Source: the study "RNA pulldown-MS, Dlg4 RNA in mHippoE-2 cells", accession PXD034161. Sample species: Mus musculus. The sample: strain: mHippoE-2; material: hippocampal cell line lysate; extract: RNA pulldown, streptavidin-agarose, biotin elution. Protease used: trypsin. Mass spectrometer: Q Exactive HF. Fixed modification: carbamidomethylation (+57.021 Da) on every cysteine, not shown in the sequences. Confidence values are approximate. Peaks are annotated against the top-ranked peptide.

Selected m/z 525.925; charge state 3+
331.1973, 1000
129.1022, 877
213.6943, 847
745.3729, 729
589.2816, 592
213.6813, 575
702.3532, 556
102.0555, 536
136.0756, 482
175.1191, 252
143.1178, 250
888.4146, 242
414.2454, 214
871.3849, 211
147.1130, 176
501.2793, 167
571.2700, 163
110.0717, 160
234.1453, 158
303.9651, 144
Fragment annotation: 147.11 = y1+ | 234.15 = y2+ | 331.20 = y3+ | 589.28 = y5+ | 745.37 = y7+ | 414.25 = b4+ | 501.28 = b5+ | 702.35 = b7+ | 888.41 = b9+ | 129.10 = y1-H2O+ | 571.27 = y5-H2O+ | 871.38 = b9-NH3+ | 102.06 = E immonium
Proposed peptide: RGISSSNEGVEEPSK
P(correct): 99%
Elemental formula: C63H106N20O27 | Calculated mass: 1574.7536 Da | Explained intensity: 67% | Bond coverage: 9 of 14 | From protein: CDKN2A-interacting protein (Cdkn2aip, Q8BI72) | Organism: Mus musculus | Precursor neutral mass: 1574.753 Da